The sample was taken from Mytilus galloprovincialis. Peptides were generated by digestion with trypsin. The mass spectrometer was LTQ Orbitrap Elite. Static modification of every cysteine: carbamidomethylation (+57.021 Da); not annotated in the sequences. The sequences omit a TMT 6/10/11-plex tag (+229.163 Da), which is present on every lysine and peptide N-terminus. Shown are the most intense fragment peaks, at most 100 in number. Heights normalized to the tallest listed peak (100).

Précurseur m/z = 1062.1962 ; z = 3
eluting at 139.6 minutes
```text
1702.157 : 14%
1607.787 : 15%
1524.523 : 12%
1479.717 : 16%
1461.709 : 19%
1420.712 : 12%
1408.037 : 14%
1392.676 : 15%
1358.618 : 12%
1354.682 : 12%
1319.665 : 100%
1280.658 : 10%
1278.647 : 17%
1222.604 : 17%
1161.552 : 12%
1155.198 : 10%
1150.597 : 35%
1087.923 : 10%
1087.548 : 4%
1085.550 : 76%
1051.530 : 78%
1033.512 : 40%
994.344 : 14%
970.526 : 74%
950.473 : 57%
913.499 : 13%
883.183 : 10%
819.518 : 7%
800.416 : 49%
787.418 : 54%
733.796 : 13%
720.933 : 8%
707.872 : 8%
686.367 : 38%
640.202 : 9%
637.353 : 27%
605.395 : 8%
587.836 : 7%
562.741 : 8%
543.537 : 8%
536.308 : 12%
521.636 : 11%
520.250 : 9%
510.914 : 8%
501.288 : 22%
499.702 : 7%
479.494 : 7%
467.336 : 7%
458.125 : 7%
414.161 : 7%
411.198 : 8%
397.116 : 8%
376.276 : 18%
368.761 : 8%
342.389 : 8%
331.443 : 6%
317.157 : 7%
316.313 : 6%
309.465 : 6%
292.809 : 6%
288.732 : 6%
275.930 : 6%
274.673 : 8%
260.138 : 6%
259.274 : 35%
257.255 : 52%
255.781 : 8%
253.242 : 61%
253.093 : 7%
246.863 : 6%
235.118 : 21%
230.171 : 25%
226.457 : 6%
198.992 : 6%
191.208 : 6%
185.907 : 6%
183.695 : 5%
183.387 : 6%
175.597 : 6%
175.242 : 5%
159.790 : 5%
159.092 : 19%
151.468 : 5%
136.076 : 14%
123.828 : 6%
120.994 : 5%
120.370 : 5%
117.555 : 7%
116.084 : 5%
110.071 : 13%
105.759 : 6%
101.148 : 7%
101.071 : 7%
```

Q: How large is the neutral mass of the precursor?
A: It is 3183.567 Da, since (m/z − 1.00728) × 3 gives that value.

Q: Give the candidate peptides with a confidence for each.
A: VGDGQTYTVQNSVWTPHDGLYTCK
Confidence: firm

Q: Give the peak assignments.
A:
376.276,y1
536.308,y2
637.353,y3
800.416,y4
913.499,y5
970.526,y6
1085.550,y7
1222.604,y8
1319.665,y9
1420.712,y10
501.288,b3
686.367,b5
787.418,b6
950.473,b7
1051.530,b8
1150.597,b9
1278.647,b10
1392.676,b11
1479.717,b12
1033.512,b8-H2O
1461.709,b12-H2O
235.118,internal PH
253.093,internal HD
520.250,internal PHDGL
101.071,Q immonium
110.071,H immonium
136.076,Y immonium
159.092,W immonium
230.171,cleaved tag

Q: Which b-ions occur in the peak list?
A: b3, b5, b6, b7, b8, b9, b10, b11 and b12.

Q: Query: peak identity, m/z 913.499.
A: m/z 913.499 corresponds to y5, i.e. the last 5 residues (LYTCK), charge 1+.